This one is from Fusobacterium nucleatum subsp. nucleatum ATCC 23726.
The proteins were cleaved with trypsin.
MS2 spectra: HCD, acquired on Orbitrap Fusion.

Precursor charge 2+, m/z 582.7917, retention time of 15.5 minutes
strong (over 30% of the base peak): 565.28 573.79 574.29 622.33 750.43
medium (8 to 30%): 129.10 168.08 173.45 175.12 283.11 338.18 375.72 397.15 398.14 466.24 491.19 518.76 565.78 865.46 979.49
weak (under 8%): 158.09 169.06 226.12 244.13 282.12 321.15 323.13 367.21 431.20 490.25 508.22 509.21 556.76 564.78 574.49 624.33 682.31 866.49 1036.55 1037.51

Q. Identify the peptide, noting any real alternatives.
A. QGNDKGVQYR
Reliability: 99%

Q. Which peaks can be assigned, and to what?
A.
- 158.09: a(2)
- 168.08: b(2)-H2O
- 169.06: b(2)-NH3
- 175.12: y(1)
- 244.13: DK internal
- 282.12: b(3)-H2O
- 283.11: b(3)-NH3
- 338.18: y(2)
- 375.72: y(6)++
- 397.15: b(4)-H2O
- 398.14: b(4)-NH3
- 466.24: y(3)
- 490.25: y(8)++
- 518.76: y(9)++
- 573.79: precursor-H2O++
- 574.29: precursor-NH3++
- 622.33: y(5)
- 750.43: y(6)
- 865.46: y(7)

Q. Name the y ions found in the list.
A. y1, y2, y3, y5, y6, y7, y8 and y9.